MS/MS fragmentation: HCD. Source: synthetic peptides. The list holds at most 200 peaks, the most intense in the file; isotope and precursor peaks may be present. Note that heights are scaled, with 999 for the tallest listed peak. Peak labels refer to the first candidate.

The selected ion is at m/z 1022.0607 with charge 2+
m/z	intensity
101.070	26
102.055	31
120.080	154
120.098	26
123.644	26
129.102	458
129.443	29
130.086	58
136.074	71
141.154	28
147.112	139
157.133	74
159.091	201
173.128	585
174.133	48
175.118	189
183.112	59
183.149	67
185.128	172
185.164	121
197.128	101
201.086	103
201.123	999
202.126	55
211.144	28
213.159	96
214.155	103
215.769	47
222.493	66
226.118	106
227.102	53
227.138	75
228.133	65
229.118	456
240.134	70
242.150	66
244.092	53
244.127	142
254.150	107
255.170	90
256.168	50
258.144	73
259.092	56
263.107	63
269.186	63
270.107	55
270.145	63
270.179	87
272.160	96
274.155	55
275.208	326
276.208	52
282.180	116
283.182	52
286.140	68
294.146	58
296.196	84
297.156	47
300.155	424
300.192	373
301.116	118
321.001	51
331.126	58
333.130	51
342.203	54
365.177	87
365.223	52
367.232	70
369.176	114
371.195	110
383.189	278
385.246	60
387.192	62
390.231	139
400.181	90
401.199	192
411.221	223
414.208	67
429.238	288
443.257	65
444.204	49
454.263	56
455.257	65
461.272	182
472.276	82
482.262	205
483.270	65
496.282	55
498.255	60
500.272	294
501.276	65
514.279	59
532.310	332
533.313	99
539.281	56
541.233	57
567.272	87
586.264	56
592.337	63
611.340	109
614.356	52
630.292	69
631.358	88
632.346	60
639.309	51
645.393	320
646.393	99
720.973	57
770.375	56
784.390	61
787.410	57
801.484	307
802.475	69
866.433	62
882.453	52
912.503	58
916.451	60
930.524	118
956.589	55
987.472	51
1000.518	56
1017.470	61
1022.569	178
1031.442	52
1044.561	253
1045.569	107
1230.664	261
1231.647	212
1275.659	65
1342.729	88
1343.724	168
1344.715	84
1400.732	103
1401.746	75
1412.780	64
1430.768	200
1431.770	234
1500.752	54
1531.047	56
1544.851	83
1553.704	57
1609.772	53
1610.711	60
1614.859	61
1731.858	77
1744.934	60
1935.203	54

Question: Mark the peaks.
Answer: 147.112 [y1]; 275.208 [y2]; 390.231 [y3]; 461.272 [y4]; 532.310 [y5]; 645.393 [y6]; 801.484 [y8]; 930.524 [y9]; 1044.561 [y10]; 1230.664 [y11]; 1343.724 [y12]; 1430.768 [y13]; 1614.859 [y15]; 201.123 [b2]; 300.192 [b3]; 429.238 [b4]; 500.272 [b5]; 129.102 [y1-H2O]; 130.086 [y1-NH3]; 443.257 [y4-H2O]; 912.503 [y9-H2O]; 514.279 [y10-NH3++]; 1412.780 [y13-H2O]; 183.112 [b2-H2O]; 282.180 [b3-H2O]; 411.221 [b4-H2O]; 482.262 [b5-H2O]; 173.128 [a2]; 472.276 [a5]; 157.133 [internal AI-CO]; 185.128 [internal AI]; 185.164 [internal LV-CO]; 201.086 [internal EA]; 213.159 [internal LV]; 229.118 [internal VE]; 244.092 [internal NE]; 244.127 [internal DK]; 254.150 [internal AIS-H2O]; 256.168 [internal LAA]; 270.179 [internal GVL]; 272.160 [internal AIS]; 286.140 [internal EGV]; 300.155 [internal VEA]; 301.116 [internal NEG]; 342.203 [internal LVE]; 371.195 [internal LAAD]; 385.246 [internal AISL]; 400.181 [internal NEGV]; 102.055 [imm E]; 159.091 [imm W]; 174.133 [a2 M+1]; 202.126 [b2 M+1]; 276.208 [y2 M+1]; 283.182 [b3-H2O M+1]; 483.270 [b5-H2O M+1]; 501.276 [b5 M+1]; 533.313 [y5 M+1]; 646.393 [y6 M+1]; 1045.569 [y10 M+1]; 1431.770 [y13 M+1]

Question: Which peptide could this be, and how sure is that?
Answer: SLVEAISLWNEGVLAADKK
Conf.: 0.99

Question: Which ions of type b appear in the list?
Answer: b2, b3, b4 and b5.

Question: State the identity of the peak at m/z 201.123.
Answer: m/z 201.123 = b2; the first 2 residues (SL), charge 1+.

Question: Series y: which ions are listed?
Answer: y1, y2, y3, y4, y5, y6, y8, y9, y10, y11, y12, y13 and y15.

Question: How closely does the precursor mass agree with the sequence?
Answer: m/z calculated: 1022.0597. Resulting error: +1.0 ppm.